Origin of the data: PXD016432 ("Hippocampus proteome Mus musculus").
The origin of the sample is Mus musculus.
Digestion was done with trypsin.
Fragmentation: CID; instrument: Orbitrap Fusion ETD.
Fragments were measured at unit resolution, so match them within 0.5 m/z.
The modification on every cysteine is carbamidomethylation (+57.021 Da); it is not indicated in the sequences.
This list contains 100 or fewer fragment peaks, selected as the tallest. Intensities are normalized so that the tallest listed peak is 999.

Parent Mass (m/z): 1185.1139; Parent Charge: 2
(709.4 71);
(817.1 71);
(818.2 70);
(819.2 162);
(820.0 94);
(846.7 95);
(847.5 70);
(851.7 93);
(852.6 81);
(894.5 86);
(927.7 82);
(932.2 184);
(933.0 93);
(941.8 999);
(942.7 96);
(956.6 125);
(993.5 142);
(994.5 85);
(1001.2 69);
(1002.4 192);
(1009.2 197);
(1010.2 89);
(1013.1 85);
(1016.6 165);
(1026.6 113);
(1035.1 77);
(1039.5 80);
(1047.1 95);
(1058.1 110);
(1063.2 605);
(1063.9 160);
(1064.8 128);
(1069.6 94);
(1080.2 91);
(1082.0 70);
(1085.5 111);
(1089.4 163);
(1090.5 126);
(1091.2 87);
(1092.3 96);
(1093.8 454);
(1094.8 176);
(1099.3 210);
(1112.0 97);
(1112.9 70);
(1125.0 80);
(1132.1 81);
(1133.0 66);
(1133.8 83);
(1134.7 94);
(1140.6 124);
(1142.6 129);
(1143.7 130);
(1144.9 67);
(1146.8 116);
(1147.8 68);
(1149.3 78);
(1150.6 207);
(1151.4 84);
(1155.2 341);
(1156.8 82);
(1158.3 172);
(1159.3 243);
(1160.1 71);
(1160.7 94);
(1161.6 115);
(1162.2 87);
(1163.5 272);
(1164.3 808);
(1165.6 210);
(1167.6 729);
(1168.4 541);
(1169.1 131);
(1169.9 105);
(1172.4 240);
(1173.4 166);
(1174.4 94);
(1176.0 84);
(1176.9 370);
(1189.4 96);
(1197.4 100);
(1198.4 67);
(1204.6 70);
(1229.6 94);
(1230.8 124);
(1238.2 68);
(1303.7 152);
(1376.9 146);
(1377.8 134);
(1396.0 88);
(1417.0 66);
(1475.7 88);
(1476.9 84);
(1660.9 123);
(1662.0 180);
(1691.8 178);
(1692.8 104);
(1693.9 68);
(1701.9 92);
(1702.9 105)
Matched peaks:
1085.5: y12
1142.6: y13 +G
1229.6: y14 +S
1376.9: y15 +F
1475.7: y16 +V
1660.9: y19 +GGA
1035.1: y23++
1099.3: y24++ +Q
709.4: b6
894.5: b9 +GGA
993.5: b10 +V
1140.6: b11 +F
1176.0: precursor-H2O++
994.5: b10 iso1
1377.8: y15 iso1
Likeliest peptide: [+43.0058]-EQASHLGGAVFSGAGNIAAATGLVK
Certainty: 40%